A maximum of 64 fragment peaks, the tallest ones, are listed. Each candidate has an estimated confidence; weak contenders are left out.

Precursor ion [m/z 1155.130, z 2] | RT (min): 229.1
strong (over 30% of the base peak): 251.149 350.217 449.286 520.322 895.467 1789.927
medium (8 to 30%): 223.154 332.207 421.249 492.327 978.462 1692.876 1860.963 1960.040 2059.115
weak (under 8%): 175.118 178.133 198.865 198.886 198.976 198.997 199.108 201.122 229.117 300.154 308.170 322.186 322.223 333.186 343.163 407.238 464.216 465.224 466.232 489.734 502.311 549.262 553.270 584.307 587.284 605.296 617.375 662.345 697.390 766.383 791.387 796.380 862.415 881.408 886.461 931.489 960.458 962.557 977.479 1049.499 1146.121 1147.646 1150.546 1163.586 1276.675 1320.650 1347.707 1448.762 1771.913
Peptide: HLVVAPPFTAISTLAELSEGTR, 99%
Theoretical neutral mass: 2308.2427 Da
Share of listed intensity explained: 78%
Backbone bonds with an ion: 15 of 21
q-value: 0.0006
Measured neutral mass: 2308.245 Da
Residues whose order the peaks leave open: H1-L2, P7-F8, S12-L14, S18-E19, G20-T21
Interpreted peaks: 520.322 [b5] | 1789.927 [y17] | 251.149 [b2] | 895.467 [y17²⁺] | 449.286 [b4] | 350.217 [b3] | 1860.963 [y18] | 223.154 [a2] | 332.207 [b3-H2O] | 492.327 [a5] | 1960.040 [y19] | 2059.115 [y20] | 1692.876 [y16] | 1146.121 [precursor-H2O²⁺] | 617.375 [b6] | 1163.586 [y11] | 662.345 [y6] | 175.118 [y1] | 1347.707 [y13] | 1448.762 [y14] | 862.415 [y8] | 1771.913 [y17-H2O] | 1276.675 [y12] | 502.311 [b5-H2O] | 549.262 [y5] | 333.186 [y3] | 791.387 [y7] | 322.223 [a3] | 886.461 [y17-H2O²⁺] | 201.122 [internal IS]

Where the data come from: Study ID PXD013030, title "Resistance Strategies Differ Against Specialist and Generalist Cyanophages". Recorded for this sample: organism: Synechococcus; treatment: cyanophage infection. enzyme=trypsin. Which instrument and fragmentation? Q Exactive and HCD.